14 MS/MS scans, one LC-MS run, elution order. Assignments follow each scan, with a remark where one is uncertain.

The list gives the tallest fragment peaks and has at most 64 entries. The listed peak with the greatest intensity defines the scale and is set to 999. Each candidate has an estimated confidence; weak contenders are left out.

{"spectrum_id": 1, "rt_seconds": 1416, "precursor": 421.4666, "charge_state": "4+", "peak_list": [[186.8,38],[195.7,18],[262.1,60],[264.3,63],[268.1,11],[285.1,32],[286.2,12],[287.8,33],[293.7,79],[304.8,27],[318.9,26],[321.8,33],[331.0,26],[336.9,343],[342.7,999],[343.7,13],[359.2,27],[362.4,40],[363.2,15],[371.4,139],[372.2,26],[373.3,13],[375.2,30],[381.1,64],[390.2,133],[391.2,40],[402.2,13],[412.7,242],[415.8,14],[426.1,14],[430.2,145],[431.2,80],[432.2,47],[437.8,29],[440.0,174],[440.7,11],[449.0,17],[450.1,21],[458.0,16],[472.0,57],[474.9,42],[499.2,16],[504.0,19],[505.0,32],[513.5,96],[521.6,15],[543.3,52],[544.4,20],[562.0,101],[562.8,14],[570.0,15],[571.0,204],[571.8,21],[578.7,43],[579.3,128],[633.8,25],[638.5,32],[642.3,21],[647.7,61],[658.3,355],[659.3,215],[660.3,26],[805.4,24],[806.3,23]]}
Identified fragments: [(262.1, "y(2) +SR"), (390.2, "y(3) +Q"), (642.3, "y(5) +DH"), (371.4, "y(6)(2+) +V"), (440.0, "y(7)(2+) +H"), (513.5, "y(8)(2+) +F"), (342.7, "y(8)(3+)"), (571.0, "y(9)(2+) +D"), (359.2, "b(1) +(tmt)-E"), (430.2, "b(2) +A"), (543.3, "b(3) +L"), (658.3, "b(4) +D"), (805.4, "b(5) +F"), (578.7, "b(8)(2+) +HVD"), (391.2, "y(3) isotope"), (544.4, "b(3) isotope")]
Putative peptide: (tmt)-EALDFHVDHQSR - 0.99

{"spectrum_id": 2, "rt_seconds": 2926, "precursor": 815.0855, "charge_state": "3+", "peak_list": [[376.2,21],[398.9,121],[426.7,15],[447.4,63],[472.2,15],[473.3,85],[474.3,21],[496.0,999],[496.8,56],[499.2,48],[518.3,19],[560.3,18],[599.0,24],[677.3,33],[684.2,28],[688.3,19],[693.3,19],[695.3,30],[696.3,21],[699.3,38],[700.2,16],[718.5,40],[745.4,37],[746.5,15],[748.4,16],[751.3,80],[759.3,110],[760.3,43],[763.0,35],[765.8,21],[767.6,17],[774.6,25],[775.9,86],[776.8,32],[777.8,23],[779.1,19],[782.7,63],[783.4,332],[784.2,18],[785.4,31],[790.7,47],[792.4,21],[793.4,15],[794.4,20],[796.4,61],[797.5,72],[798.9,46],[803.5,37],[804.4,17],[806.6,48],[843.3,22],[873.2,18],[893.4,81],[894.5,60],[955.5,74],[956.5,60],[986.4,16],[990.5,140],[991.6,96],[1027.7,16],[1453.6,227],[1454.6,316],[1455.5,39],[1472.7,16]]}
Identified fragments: [(376.2, "y(1) +K(tmt)"), (473.3, "y(2) +P"), (699.3, "y(4) +PE"), (796.4, "y(5) +P"), (398.9, "y(5)(2+)"), (893.4, "y(6) +P"), (447.4, "y(6)(2+)"), (990.5, "y(7) +P"), (496.0, "y(7)(2+)"), (794.4, "y(13)(2+)"), (688.3, "b(4)"), (759.3, "b(5) +A"), (955.5, "b(7) +PV"), (1453.6, "b(12)"), (775.9, "b(13)(2+) +P"), (785.4, "y(13)-H2O(2+)"), (474.3, "y(2) isotope"), (700.2, "y(4) isotope"), (760.3, "b(5) isotope"), (894.5, "y(6) isotope"), (991.6, "y(7) isotope")]
Putative peptide: (tmt)-EEAEAPVED(-h2o)GSQPPPPEPK(tmt) - 0.40; else (tmt)-EEAEAPVEDGS(-h2o)QPPPPEPK(tmt) - 0.30; else (tmt)-EEAEAPVE(-h2o)DGSQPPPPEPK(tmt) - 0.20

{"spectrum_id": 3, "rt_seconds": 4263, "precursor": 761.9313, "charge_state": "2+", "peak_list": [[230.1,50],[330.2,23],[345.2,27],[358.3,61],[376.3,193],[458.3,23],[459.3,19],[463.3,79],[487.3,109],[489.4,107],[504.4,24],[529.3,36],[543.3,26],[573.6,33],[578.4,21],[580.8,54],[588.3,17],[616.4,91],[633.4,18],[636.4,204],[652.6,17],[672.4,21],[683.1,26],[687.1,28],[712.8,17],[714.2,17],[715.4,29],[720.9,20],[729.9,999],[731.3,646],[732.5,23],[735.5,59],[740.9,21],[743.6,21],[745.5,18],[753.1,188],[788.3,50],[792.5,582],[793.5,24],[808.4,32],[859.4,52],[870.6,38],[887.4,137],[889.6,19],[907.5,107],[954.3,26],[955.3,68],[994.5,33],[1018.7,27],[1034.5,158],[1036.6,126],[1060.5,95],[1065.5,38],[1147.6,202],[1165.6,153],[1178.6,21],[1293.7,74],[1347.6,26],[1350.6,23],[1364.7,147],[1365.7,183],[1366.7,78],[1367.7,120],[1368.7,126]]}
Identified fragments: [(376.3, "y(1) +K(tmt)"), (489.4, "y(2) +I"), (636.4, "y(3) +F"), (735.5, "y(4) +V"), (792.5, "y(5) +G"), (907.5, "y(6) +N(deam)"), (1036.6, "y(7) +E"), (1165.6, "y(8) +E"), (487.3, "b(2) +(tmt)-QE"), (616.4, "b(3) +E"), (731.3, "b(4) +N(deam)"), (788.3, "b(5) +G"), (887.4, "b(6) +V"), (1034.5, "b(7) +F"), (1147.6, "b(8) +I"), (889.6, "y(6)-H2O"), (1018.7, "y(7)-H2O"), (330.2, "a(1)"), (588.3, "a(3)"), (859.4, "a(6)"), (753.1, "precursor-H2O(2+)"), (732.5, "b(4) isotope"), (793.5, "y(5) isotope")]
Putative peptide: (tmt)-QEEN(deam)GVFIK(tmt) - 0.99

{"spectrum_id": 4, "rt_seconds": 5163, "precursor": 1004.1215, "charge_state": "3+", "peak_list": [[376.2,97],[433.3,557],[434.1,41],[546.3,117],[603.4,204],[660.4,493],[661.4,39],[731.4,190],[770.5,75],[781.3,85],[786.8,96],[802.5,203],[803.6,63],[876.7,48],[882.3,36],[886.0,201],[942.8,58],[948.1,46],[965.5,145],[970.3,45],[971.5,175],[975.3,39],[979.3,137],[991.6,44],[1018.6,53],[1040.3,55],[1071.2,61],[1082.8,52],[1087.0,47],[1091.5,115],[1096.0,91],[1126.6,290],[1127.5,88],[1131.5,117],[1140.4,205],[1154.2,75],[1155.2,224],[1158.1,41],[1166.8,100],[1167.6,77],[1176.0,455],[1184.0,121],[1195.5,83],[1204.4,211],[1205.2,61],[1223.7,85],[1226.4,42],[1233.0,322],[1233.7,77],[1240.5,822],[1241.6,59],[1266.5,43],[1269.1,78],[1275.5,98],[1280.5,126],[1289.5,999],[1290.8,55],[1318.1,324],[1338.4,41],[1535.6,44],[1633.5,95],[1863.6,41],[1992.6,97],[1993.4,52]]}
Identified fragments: [(376.2, "y(1) +K(tmt)"), (433.3, "y(2) +G"), (546.3, "y(3) +I"), (603.4, "y(4) +G"), (660.4, "y(5) +G"), (731.4, "y(6) +A"), (802.5, "y(7) +A"), (1018.6, "y(9) +SE"), (886.0, "y(15)(2+)"), (942.8, "y(16)(2+) +N"), (781.3, "b(5)"), (882.3, "b(6) +T"), (1126.6, "b(8) +DE"), (1240.5, "b(9) +N"), (1633.5, "b(12) +PS(ph)E"), (1863.6, "b(14) +TE"), (1992.6, "b(15) +E"), (1040.3, "b(16)(2+) +S"), (1176.0, "b(19)(2+) +EAA"), (1204.4, "b(20)(2+) +G"), (1233.0, "b(21)(2+) +G"), (1289.5, "b(22)(2+) +I"), (1318.1, "b(23)(2+) +G"), (1535.6, "b(12)-H3PO4"), (948.1, "b(15)-H3PO4(2+)"), (991.6, "b(16)-H3PO4(2+)"), (1096.0, "b(17)-H2O(2+)"), (1091.5, "b(18)-H3PO4(2+)"), (1131.5, "b(18)-H2O(2+)"), (1195.5, "b(20)-H2O(2+)"), (1184.0, "b(21)-H3PO4(2+)"), (1280.5, "b(22)-H2O(2+)"), (1269.1, "b(23)-H3PO4(2+)"), (1140.4, "b(18)(2+) or y(20)-H3PO4(2+)"), (971.5, "precursor-H3PO4(3+)"), (434.1, "y(2) isotope"), (661.4, "y(5) isotope"), (803.6, "y(7) isotope"), (1127.5, "b(8) isotope"), (1241.6, "b(9) isotope")]
Putative peptide: (tmt)-ESSTFTDENPS(ph)ETEESEAAGGIGK(tmt) - 0.70; else (tmt)-ESSTFTDENPSET(ph)EESEAAGGIGK(tmt) - 0.25

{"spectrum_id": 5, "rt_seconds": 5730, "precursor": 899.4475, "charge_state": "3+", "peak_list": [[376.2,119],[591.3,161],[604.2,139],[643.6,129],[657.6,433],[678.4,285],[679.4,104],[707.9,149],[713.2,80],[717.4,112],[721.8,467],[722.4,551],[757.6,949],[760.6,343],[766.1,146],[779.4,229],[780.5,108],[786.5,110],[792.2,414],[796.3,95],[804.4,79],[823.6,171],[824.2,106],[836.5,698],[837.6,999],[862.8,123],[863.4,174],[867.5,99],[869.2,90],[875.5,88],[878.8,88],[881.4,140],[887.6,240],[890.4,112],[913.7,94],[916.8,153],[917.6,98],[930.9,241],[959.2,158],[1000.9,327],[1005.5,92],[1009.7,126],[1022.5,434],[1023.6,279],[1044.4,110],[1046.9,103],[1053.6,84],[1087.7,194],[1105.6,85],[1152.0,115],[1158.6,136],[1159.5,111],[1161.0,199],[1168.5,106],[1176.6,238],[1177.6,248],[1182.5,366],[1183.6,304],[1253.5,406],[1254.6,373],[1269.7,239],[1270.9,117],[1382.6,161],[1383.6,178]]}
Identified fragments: [(376.2, "y(1) +K(tmt)"), (591.3, "y(3) +SQ"), (678.4, "y(4) +S"), (779.4, "y(5) +T"), (836.5, "y(6) +G"), (1022.5, "y(7) +W"), (1182.5, "y(8) +C(cam)"), (1253.5, "y(9) +A"), (1382.6, "y(10) +E"), (760.6, "y(11)(2+) +H"), (890.4, "y(14)(2+) +STA"), (604.2, "b(3) +(tmt)-MNE"), (717.4, "b(4) +I"), (804.4, "b(5) +S"), (1105.6, "b(8) +LST"), (1176.6, "b(9) +A"), (657.6, "b(10)(2+) +H"), (721.8, "b(11)(2+) +E"), (757.6, "b(12)(2+) +A"), (837.6, "b(13)(2+) +C(cam)"), (930.9, "b(14)(2+) +W"), (959.2, "b(15)(2+) +G"), (1009.7, "b(16)(2+) +T"), (1005.5, "y(7)-NH3"), (1158.6, "b(9)-H2O"), (679.4, "y(4) isotope"), (780.5, "y(5) isotope"), (1023.6, "y(7) isotope"), (1183.6, "y(8) isotope"), (1254.6, "y(9) isotope")]
Putative peptide: (tmt)-MNEISLSTAHEAC(cam)WGTSSQK(tmt) at M+1 - 0.99

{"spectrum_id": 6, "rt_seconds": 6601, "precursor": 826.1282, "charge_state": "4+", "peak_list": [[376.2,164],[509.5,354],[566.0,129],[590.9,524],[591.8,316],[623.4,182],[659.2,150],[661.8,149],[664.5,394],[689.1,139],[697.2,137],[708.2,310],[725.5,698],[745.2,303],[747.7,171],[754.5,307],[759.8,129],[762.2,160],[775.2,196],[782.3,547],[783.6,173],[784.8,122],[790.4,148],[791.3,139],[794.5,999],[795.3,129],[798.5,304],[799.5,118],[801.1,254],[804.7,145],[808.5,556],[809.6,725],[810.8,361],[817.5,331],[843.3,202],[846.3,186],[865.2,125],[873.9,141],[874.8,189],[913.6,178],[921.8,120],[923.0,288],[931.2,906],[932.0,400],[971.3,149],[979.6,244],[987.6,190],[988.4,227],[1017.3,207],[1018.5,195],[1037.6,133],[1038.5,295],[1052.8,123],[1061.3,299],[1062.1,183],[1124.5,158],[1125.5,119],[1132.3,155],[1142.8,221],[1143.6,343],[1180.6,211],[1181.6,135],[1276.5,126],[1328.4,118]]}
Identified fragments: [(376.2, "y(1) +K(tmt)"), (783.6, "y(4) +YDE"), (566.0, "y(7)(2+) +LPH"), (745.2, "y(10)(2+) +DEN"), (809.6, "y(11)(2+) +E"), (873.9, "y(12)(2+) +E"), (931.2, "y(13)(2+) +N"), (987.6, "y(14)(2+) +I"), (1061.3, "y(15)(2+) +F"), (843.3, "y(18)(3+) +ENY"), (1180.6, "b(8)"), (509.5, "y(6)(2+) or b(7)(2+)"), (1017.3, "b(7) or y(6)"), (1142.8, "y(16)(2+) or b(17)(2+)"), (1181.6, "b(8) isotope")]
Putative peptide: (tmt)-NEDADENYFINEEDENLPHYDEK(tmt) at M+1 - 0.80; else (tmt)-N(deam)EDADENYFINEEDENLPHYDEK(tmt) - 0.10; else (tmt)-NEDADEN(deam)YFINEEDENLPHYDEK(tmt) - 0.05

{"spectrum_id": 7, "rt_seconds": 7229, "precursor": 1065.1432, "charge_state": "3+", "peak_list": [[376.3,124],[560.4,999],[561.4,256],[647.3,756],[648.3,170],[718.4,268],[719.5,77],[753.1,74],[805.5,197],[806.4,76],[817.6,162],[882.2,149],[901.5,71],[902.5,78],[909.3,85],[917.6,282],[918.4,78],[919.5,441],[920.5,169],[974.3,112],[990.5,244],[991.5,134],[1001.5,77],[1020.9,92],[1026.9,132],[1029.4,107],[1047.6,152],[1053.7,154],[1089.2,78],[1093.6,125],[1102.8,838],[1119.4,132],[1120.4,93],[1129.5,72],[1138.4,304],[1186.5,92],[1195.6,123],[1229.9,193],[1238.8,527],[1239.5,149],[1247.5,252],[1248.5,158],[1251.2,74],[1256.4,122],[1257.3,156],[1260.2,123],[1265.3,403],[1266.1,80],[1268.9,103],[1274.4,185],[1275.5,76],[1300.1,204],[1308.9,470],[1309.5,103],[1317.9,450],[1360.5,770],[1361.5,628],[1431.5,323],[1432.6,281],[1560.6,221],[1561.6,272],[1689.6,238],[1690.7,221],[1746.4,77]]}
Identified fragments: [(376.3, "y(1) +K(tmt)"), (560.4, "y(3) +PS"), (647.3, "y(4) +S"), (718.4, "y(5) +A"), (805.5, "y(6) +S"), (919.5, "y(7) +N"), (990.5, "y(8) +A"), (753.1, "y(13)(2+)"), (817.6, "y(14)(2+) +E"), (917.6, "y(16)(2+) +AE"), (974.3, "y(17)(2+) +I"), (1119.4, "b(7)"), (1247.5, "b(8) +Q"), (1431.5, "b(10) +IA"), (1560.6, "b(11) +E"), (1689.6, "b(12) +E"), (1138.4, "b(18)(2+)"), (1238.8, "b(20)(2+) +NS"), (1274.4, "b(21)(2+) +A"), (1317.9, "b(22)(2+) +S"), (901.5, "y(7)-H2O"), (902.5, "y(7)-NH3"), (1053.7, "b(17)-H3PO4(2+)"), (1089.2, "b(18)-H3PO4(2+)"), (1265.3, "b(21)-H2O(2+)"), (1308.9, "b(22)-H2O(2+)"), (882.2, "y(15)(2+) or b(14)-H3PO4(2+)"), (1093.6, "b(17)-H2O(2+) or y(19)-H2O(2+)"), (1102.8, "y(19)(2+) or b(17)(2+)"), (1360.5, "b(9) or b(24)-H3PO4(2+)"), (561.4, "y(3) isotope"), (648.3, "y(4) isotope"), (719.5, "y(5) isotope"), (806.4, "y(6) isotope"), (920.5, "y(7) isotope"), (991.5, "y(8) isotope"), (1120.4, "b(7) isotope"), (1248.5, "b(8) isotope"), (1432.6, "b(10) isotope"), (1690.7, "b(12) isotope")]
Putative peptide: (tmt)-FDDS(ph)DTEQIAEEGDDNLANSASPSK(tmt) - 0.80; else (tmt)-FDDSDT(ph)EQIAEEGDDNLANSASPSK(tmt) - 0.15

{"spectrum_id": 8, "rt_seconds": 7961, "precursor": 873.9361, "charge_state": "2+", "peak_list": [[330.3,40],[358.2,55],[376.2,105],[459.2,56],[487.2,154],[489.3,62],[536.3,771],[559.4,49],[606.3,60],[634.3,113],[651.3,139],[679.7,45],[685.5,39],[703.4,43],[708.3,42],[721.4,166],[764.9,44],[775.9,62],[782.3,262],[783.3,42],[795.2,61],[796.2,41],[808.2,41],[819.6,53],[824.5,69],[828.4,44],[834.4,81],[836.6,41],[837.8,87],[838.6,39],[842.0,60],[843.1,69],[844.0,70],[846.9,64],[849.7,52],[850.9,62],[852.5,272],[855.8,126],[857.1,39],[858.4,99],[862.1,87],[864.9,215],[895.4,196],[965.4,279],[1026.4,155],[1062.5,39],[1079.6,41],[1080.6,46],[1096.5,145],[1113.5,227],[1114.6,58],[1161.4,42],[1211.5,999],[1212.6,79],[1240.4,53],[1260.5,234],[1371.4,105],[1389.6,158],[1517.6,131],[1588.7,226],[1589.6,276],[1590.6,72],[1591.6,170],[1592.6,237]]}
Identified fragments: [(376.2, "y(1) +K(tmt)"), (536.3, "y(2) +C(cam)"), (651.3, "y(3) +D"), (782.3, "y(4) +M"), (895.4, "y(5) +I"), (1026.4, "y(6) +M"), (1113.5, "y(7) +S"), (1260.5, "y(8) +F"), (1389.6, "y(9) +E"), (487.2, "b(3) +(tmt)-GAE"), (634.3, "b(4) +F"), (721.4, "b(5) +S"), (852.5, "b(6) +M"), (965.4, "b(7) +I"), (1096.5, "b(8) +M"), (1211.5, "b(9) +D"), (1371.4, "b(10) +C(cam)"), (703.4, "b(5)-H2O"), (834.4, "b(6)-H2O"), (330.3, "a(2)"), (459.2, "a(3)"), (606.3, "a(4)"), (864.9, "precursor-H2O(2+)"), (783.3, "y(4) isotope"), (1114.6, "y(7) isotope"), (1212.6, "b(9) isotope")]
Putative peptide: (tmt)-GAEFSMIMDC(cam)K(tmt) - 0.99

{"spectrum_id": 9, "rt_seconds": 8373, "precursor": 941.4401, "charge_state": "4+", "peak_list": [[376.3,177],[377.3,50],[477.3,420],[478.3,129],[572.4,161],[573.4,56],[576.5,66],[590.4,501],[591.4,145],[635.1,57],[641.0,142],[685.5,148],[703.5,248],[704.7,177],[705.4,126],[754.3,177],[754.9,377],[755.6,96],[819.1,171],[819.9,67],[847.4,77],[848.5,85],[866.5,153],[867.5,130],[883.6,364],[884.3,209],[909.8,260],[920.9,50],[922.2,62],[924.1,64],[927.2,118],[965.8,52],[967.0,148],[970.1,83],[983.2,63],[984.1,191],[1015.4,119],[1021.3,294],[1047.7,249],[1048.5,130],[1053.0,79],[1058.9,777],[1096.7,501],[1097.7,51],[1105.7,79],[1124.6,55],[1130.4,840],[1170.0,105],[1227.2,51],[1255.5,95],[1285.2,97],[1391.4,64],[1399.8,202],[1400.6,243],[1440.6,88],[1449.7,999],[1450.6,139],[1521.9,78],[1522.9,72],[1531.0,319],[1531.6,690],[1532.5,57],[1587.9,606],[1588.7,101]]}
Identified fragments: [(376.3, "y(1) +K(tmt)"), (477.3, "y(2) +T"), (590.4, "y(3) +L"), (703.5, "y(4) +I"), (866.5, "y(5) +Y"), (965.8, "y(6) +V"), (576.5, "b(7)(2+)"), (641.0, "b(8)(2+) +E"), (705.4, "b(9)(2+) +Q(deam)"), (754.9, "b(10)(2+) +V"), (984.1, "b(14)(2+)"), (1105.7, "b(16)(2+) +QD"), (1170.0, "b(17)(2+) +E"), (1285.2, "b(19)(2+) +DD"), (1399.8, "b(21)(2+) +ND"), (1531.0, "b(23)(2+) +VY"), (572.4, "y(3)-H2O"), (685.5, "y(4)-H2O"), (848.5, "y(5)-H2O"), (1096.7, "b(16)-H2O(2+)"), (377.3, "y(1) isotope"), (478.3, "y(2) isotope"), (591.4, "y(3) isotope")]
Putative peptide: (tmt)-RQDEDYDEQ(deam)VEESLQDEDDNDVYILTK(tmt) - 0.35; else (tmt)-RQDEDYDEQVEESLQ(deam)DEDDNDVYILTK(tmt) - 0.25; else (tmt)-RQ(deam)DEDYDEQVEESLQDEDDNDVYILTK(tmt) - 0.20; else (tmt)-RQDEDYDEQVEESLQDEDDN(deam)DVYILTK(tmt) - 0.10

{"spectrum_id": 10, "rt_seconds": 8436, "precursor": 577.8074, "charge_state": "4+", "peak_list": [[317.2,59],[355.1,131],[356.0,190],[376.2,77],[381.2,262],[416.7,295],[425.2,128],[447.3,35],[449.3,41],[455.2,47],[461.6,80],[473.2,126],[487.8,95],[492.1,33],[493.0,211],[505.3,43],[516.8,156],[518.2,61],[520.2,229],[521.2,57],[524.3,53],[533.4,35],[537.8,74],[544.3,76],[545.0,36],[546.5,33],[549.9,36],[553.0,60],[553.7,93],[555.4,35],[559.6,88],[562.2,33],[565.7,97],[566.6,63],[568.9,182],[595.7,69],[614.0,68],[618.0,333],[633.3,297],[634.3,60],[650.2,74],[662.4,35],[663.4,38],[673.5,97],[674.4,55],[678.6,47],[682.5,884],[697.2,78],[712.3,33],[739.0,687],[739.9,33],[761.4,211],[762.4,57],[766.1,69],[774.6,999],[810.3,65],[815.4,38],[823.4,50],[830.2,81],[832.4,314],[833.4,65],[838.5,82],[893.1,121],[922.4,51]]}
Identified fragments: none
Putative peptide: unassigned

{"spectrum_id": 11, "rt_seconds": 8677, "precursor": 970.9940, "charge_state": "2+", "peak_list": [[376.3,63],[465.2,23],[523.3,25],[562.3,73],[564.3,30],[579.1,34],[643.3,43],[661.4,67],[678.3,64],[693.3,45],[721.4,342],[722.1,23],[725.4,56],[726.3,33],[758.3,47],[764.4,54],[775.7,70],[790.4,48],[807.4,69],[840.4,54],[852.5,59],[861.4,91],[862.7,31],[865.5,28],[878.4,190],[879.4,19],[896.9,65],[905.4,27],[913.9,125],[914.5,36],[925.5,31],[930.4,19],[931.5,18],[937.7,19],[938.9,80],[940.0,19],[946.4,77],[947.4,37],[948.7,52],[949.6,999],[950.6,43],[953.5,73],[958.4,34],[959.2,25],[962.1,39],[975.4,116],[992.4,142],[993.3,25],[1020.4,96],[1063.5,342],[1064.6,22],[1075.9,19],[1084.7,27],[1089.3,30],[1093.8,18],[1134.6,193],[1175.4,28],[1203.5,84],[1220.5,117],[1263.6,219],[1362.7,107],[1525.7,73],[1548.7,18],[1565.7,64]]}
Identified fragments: [(376.3, "y(1) +K(tmt)"), (523.3, "y(2) +F"), (721.4, "y(4) +PT"), (852.5, "y(5) +M"), (949.6, "y(6) +P"), (1063.5, "y(7) +N"), (1134.6, "y(8) +A"), (1263.6, "y(9) +E"), (1362.7, "y(10) +V"), (1525.7, "y(11) +Y"), (865.5, "y(13)(2+) +GF"), (913.9, "y(14)(2+) +P"), (579.1, "b(5)"), (678.3, "b(6) +V"), (807.4, "b(7) +E"), (878.4, "b(8) +A"), (992.4, "b(9) +N"), (1089.3, "b(10) +P"), (1220.5, "b(11) +M"), (1565.7, "b(14) +PTF"), (562.3, "b(5)-NH3"), (661.4, "b(6)-NH3"), (790.4, "b(7)-NH3"), (861.4, "b(8)-NH3"), (975.4, "b(9)-NH3"), (1203.5, "b(11)-NH3"), (1548.7, "b(14)-NH3"), (962.1, "precursor-H2O(2+)"), (879.4, "b(8) isotope"), (950.6, "y(6) isotope"), (993.3, "b(9) isotope"), (1064.6, "y(7) isotope")]
Putative peptide: NPGFYVEANPMPTFK(tmt) - 0.99

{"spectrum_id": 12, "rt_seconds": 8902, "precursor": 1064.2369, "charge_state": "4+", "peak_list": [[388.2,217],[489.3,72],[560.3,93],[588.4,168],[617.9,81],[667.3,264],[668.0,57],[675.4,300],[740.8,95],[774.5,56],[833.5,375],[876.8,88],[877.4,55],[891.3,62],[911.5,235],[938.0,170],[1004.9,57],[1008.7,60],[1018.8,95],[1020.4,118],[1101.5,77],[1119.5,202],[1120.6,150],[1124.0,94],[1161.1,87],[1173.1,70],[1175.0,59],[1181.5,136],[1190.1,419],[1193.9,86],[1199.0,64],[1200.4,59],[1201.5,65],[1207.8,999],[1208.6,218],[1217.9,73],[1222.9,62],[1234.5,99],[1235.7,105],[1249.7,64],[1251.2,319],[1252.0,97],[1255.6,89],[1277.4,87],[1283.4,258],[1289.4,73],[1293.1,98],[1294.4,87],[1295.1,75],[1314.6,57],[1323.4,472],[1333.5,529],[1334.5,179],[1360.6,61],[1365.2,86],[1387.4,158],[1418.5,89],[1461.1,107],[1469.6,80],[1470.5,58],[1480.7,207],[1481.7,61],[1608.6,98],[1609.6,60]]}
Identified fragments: [(388.2, "y(3) +NVR"), (588.4, "y(5) +TV"), (675.4, "y(6) +S"), (774.5, "y(7) +V"), (938.0, "y(16)(2+)"), (1207.8, "y(21)(2+)"), (1251.2, "y(22)(2+) +S"), (1323.4, "y(24)(2+) +GS"), (1387.4, "y(25)(2+) +Q"), (1461.1, "y(26)(2+) +F"), (891.3, "b(6)"), (1020.4, "b(7) +E"), (1119.5, "b(8) +V"), (1234.5, "b(9) +D"), (617.9, "b(9)(2+)"), (1333.5, "b(10) +V"), (667.3, "b(10)(2+)"), (1480.7, "b(11) +F"), (740.8, "b(11)(2+)"), (1608.6, "b(12) +Q"), (833.5, "b(13)(2+) +G"), (1190.1, "b(20)(2+)"), (1101.5, "b(8)-H2O"), (560.3, "a(3)"), (1181.5, "b(20)-H2O(2+) or b(20)-NH3(2+)"), (1120.6, "b(8) isotope"), (1334.5, "b(10) isotope"), (1481.7, "b(11) isotope"), (1609.6, "b(12) isotope")]
Putative peptide: (tmt)-ENDSSEEVDVFQGSSPVDDIPQEETEEEEVSTVNVR at M+1 - 0.90

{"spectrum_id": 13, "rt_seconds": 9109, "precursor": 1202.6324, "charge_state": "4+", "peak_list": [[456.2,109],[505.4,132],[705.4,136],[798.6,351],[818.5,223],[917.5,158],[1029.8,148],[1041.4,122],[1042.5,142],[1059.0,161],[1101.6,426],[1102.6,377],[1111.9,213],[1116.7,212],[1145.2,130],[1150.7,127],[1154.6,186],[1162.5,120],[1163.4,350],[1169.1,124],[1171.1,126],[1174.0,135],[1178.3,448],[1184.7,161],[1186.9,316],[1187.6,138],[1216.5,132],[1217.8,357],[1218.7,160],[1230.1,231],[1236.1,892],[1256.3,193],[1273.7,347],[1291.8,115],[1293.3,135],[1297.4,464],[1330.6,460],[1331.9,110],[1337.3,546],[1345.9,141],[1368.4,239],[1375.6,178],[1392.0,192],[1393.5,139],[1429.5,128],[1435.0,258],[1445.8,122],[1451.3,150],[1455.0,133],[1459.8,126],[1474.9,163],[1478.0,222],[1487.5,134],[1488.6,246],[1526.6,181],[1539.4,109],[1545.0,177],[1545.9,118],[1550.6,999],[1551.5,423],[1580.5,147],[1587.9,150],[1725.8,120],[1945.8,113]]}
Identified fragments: [(505.4, "y(2) +EK(tmt)"), (705.4, "y(4) +AE"), (818.5, "y(5) +L"), (917.5, "y(6) +V"), (1101.6, "y(8) +IA"), (1216.5, "y(9) +D"), (1345.9, "y(10) +E"), (1474.9, "y(11) +E"), (1186.9, "y(17)(2+)"), (1116.7, "y(24)(3+)"), (1488.6, "y(34)(3+)"), (456.2, "b(2) +(tmt)-II"), (798.6, "b(5) +NLD"), (1041.4, "b(7) +NE"), (1217.8, "b(18)(2+)"), (1273.7, "b(28)(3+)"), (1297.4, "b(29)(3+) +A"), (1029.8, "y(21)(3+) or b(17)-H2O(2+)"), (1102.6, "y(8) isotope")]
Putative peptide: (tmt)-IINLDNESQTTSSSNNEK(tmt)PGEQEK(tmt)EEDIAVLAEEK(tmt) at M+2 - 0.80; else (tmt)-IINLDNESQTTSSSNN(deam)EK(tmt)PGEQEK(tmt)EEDIAVLAEEK(tmt) at M+1 - 0.10

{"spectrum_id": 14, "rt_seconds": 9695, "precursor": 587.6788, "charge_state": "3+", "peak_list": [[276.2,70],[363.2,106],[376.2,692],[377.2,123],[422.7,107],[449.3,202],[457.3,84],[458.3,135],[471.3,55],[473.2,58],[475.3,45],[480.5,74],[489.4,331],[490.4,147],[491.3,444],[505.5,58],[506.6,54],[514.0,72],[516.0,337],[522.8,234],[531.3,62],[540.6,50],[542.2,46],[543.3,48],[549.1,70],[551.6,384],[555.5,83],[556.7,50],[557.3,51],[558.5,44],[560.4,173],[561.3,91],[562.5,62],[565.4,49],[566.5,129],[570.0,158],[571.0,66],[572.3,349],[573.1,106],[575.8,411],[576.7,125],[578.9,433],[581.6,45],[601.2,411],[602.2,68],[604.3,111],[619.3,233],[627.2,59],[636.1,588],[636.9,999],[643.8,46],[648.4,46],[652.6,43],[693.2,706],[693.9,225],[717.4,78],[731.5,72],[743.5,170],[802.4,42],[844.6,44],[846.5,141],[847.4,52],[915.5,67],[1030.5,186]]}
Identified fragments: none
Putative peptide: unassigned

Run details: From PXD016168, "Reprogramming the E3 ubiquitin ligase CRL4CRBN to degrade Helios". The specimen is from Homo sapiens. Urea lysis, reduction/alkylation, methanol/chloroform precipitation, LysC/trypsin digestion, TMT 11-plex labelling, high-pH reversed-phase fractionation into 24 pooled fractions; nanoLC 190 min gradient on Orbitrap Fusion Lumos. Sample conditions: run type: fraction series; strain: Jurkat; material: cells; health: T-cell acute lymphoblastic leukemia cell line; time: 4 hours; tmt channels: vehicle (DMSO) x3, ALV1 1 µM, ALV2 1 µM; fraction: 1. The digest was prepared with trypsin. MS/MS on Orbitrap Fusion Lumos, fragmentation by CID. Expect fragment mass errors of up to 0.5 m/z.